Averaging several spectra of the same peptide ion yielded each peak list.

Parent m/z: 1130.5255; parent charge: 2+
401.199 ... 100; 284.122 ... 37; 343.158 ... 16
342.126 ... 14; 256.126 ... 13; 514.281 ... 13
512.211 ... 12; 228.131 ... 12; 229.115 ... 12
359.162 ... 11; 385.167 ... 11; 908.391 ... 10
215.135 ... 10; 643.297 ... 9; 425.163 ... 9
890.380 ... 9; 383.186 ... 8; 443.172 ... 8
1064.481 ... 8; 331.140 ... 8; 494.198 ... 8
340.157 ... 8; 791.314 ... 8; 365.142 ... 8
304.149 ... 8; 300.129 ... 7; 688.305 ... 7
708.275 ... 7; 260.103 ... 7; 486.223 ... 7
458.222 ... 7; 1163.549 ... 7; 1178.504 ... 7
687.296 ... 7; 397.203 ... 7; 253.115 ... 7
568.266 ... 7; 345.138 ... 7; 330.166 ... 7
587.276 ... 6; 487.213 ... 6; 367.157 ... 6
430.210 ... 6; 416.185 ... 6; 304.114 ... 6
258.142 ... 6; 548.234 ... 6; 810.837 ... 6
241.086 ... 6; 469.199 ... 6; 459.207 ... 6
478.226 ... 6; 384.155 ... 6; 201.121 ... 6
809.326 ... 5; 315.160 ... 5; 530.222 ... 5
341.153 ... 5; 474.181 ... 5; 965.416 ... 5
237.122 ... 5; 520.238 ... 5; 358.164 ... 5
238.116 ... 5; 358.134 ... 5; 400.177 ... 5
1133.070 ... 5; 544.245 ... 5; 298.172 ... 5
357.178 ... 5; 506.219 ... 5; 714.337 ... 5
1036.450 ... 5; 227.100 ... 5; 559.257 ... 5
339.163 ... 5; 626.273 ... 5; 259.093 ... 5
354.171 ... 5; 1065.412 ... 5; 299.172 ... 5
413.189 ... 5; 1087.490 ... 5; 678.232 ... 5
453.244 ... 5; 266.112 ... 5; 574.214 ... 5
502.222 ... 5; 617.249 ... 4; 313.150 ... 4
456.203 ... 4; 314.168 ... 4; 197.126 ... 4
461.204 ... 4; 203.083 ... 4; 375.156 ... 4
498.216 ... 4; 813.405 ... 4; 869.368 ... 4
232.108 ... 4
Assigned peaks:
253.115: y2
384.155: y3
512.211: y4
869.368: y9
228.131: b3
343.158: b4
506.219: b5
708.275: b7
809.326: b8
908.391: b9
965.416: b10
1064.481: b11
1163.549: b12
494.198: y4-H2O
791.314: b8-H2O
890.380: b9-H2O
315.160: a4
478.226: a5
Peptide call: LGGDYSDTVGVVDLGGGSVQMAY (prob. 99%)
Monoisotopic mass: 2259.0365 Da

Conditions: Sample source (organism): Zea mays. Ions fragmented via CID.